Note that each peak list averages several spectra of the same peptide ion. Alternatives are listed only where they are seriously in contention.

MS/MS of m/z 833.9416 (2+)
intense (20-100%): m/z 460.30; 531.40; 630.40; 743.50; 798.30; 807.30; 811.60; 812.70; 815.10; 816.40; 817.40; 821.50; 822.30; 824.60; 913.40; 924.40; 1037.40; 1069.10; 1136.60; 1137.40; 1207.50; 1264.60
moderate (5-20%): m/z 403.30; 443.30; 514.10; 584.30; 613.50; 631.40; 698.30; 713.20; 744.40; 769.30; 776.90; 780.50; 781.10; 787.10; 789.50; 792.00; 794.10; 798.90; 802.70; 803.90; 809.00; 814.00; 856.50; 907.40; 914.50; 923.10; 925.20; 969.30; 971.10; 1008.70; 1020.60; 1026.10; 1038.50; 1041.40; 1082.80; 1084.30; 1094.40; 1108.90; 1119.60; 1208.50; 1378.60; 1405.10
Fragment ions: 403.30: y(3), 460.30: y(4), 531.40: y(5), 630.40: y(6), 743.50: y(7), 856.50: y(8), 776.90: y(14) 2+, 698.30: b(6), 924.40: b(8), 1037.40: b(9), 1136.60: b(10), 1207.50: b(11), 1264.60: b(12), 1378.60: b(13), 907.40: b(8)-NH3, 1020.60: b(9)-NH3, 1119.60: b(10)-NH3, 631.40: y(6) isotope, 744.40: y(7) isotope, 1038.50: b(9) isotope, 1137.40: b(10) isotope, 1208.50: b(11) isotope
Best hit: NPEELDLILVAGNNR, 0.99
Modifications: none
Elemental formula: C71H119N21O25
Theoretical neutral mass: 1665.8686 Da
Cleavages seen: 9 of 14
Protein: Putative alpha,alpha-trehalose-phosphate synthase [UDP-forming] 100 kDa subunit (SPAC22F8.05, Q9UUI7)
Position in protein: 830-844
Protein's organism: Schizosaccharomyces pombe
Residues the ladder does not order: P2-D6, N14-R15

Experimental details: organism=Schizosaccharomyces pombe. Precursors were fragmented using CID. MS2 resolution: low (0.5 m/z tolerance).